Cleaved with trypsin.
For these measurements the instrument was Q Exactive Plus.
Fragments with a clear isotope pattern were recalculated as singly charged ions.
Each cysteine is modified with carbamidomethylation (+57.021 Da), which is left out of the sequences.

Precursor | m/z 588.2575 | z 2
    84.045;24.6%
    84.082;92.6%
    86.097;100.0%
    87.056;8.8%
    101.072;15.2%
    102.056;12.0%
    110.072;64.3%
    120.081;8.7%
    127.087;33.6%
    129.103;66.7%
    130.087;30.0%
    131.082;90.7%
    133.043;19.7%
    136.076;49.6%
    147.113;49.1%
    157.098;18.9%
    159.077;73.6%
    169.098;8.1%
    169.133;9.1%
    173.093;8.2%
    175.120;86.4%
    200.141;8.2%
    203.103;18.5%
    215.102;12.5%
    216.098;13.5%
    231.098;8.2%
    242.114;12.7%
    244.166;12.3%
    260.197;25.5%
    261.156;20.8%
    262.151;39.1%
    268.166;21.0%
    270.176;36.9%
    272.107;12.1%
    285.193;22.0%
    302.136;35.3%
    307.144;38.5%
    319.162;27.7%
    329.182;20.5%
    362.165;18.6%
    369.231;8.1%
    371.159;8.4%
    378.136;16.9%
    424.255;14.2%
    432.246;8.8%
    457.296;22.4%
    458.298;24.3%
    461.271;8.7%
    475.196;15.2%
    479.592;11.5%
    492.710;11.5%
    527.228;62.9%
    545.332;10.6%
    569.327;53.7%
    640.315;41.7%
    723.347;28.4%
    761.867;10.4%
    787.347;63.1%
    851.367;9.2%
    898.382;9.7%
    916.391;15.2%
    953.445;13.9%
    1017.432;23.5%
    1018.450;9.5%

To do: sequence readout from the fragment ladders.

At charge 2+, a precursor m/z of 588.2575 gives a neutral mass of 1174.500 Da.

We read the y series from the C-terminus, starting from water plus a proton (19.018):
y1 147.113: +128.095 = K
y2 307.144: +160.031 = C(+57.02)
y4 527.228: +220.084 = a gap that fits G + Y (order open)
y5 640.315: +113.087 = L/I
y6 787.347: +147.032 = M(+15.99)
y7 916.391: +129.044 = E
y8 1017.432: +101.041 = T
From the final y ion to the whole peptide (MH+): 158.08 = a gap that fits A + S, or G + T (order open)

Together the steps give [158.08 Da]TEM(ox)L[220.084 Da]CK, with each open stretch written as its mass. L stands for leucine or isoleucine, which have the same mass.

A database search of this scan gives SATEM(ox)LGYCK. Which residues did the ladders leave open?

The gap of 158.08 is SA, calculated 158.069.
The gap of 220.084 is GY, calculated 220.085.
The whole peptide comes to 1174.500 Da, against 1174.500 measured.

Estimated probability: 99%
Fragment ions:
* 147.11 = y1
* 307.14 = y2
* 527.23 = y4
* 640.32 = y5
* 787.35 = y6
* 916.39 = y7
* 1017.43 = y8
* 159.08 = b2
* 129.10 = y1-H2O
* 130.09 = y1-NH3
* 723.35 = y6-CH4SO
* 898.38 = y7-H2O
* 953.45 = y8-CH4SO
* 242.11 = b3-H2O
* 371.16 = b4-H2O
* 851.37 = b8-H2O
* 131.08 = a2
* 302.14 = internal ATE
* 378.14 = internal TEM(ox)
* 84.05 = immonium E-H2O
* 84.08 = immonium K-NH3
* 86.10 = immonium L/I
* 102.06 = immonium E
* 133.04 = immonium C(cam)
* 136.08 = immonium Y